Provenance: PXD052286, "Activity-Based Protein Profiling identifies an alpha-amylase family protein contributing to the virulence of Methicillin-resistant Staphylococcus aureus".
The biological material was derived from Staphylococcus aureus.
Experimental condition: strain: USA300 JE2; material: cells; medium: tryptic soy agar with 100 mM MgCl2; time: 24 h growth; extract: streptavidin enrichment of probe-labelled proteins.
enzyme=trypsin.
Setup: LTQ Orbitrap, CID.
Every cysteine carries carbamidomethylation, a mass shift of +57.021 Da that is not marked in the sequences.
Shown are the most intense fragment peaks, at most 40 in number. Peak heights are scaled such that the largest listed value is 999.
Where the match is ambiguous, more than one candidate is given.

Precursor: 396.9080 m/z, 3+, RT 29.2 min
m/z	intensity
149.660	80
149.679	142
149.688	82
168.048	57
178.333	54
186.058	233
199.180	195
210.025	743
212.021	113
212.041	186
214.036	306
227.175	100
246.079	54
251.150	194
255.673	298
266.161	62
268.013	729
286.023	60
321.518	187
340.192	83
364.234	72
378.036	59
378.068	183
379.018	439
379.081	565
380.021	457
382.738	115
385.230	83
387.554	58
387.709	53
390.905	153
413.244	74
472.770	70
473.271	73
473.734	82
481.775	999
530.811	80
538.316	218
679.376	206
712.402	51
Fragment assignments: 255.673 (y4++), 712.402 (y6), 413.244 (y7++), 481.775 (y8++), 321.518 (y8+++), 538.316 (y9++), 227.175 (b2), 364.234 (b3), 679.376 (b6), 340.192 (b6++), 266.161 (y2-H2O), 472.770 (y8-H2O++), 199.180 (a2), 390.905 (precursor-H2O+++), 473.271 (y8-H2O++ isotope)
Proposed sequence: LLHLSDILHK (confidence 99%)
Elemental formula: C55H93N15O14 | Theoretical neutral mass: 1187.7026 Da | Intensity explained: 35% | Bond coverage: 5 of 9 | Source protein: Chaperone protein ClpB (clpB, Q99VB5) | Neutral mass: 1187.702 Da | Residues whose order the peaks leave open: S5-D6, I7-K10